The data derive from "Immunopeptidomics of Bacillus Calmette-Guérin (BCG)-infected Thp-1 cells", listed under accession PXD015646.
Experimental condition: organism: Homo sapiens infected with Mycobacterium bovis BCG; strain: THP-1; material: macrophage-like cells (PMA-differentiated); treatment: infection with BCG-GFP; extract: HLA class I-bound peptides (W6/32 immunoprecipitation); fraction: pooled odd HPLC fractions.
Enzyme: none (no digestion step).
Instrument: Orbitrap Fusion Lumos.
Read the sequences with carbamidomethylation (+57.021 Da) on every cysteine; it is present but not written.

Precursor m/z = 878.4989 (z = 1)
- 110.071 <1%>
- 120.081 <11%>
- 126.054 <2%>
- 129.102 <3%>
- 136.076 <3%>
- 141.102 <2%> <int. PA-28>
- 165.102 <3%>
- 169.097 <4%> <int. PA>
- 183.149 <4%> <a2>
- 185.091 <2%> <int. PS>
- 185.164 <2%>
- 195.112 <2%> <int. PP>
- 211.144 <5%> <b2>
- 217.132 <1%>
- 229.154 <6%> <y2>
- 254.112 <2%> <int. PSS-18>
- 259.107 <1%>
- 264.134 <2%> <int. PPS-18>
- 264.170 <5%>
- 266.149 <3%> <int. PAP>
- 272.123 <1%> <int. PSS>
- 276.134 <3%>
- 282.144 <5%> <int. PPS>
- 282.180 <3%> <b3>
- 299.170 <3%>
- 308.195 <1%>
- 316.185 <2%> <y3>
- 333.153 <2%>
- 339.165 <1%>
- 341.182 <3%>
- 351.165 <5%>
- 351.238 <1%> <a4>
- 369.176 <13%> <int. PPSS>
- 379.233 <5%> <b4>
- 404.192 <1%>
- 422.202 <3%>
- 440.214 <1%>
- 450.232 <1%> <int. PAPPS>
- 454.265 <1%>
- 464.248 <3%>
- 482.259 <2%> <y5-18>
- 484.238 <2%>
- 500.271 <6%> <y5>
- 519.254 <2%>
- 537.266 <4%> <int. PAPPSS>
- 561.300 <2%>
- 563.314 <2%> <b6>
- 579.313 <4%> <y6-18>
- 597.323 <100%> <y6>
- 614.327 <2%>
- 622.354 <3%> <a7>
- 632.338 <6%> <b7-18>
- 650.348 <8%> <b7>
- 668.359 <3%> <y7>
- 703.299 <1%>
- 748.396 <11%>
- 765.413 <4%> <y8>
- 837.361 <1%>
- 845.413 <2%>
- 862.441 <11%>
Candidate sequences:
  IPAPPSSPL, 0.99
Modified residues: none
Elemental formula: C41H67N9O12
Calculated monoisotopic mass: 877.4909 Da
Error: +0.8 ppm
Intensity explained: 68%
Backbone bonds with an ion: 6 of 8
Protein match: CCR4-NOT transcription complex subunit 10 (CNOT10, Q9H9A5)
Protein positions: 515-523